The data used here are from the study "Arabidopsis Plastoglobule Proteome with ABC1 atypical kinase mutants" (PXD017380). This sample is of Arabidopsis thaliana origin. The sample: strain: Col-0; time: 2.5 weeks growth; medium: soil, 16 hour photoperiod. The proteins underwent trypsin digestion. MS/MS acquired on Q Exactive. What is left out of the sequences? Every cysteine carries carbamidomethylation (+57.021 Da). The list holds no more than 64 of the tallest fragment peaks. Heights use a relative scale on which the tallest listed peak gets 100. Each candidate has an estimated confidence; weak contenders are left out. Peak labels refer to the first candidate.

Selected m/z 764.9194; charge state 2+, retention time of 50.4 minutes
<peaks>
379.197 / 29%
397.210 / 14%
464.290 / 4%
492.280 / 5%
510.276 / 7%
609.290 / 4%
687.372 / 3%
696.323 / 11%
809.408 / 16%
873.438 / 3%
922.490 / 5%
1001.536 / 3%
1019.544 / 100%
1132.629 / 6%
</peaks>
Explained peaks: nothing assigned
First choice: not identified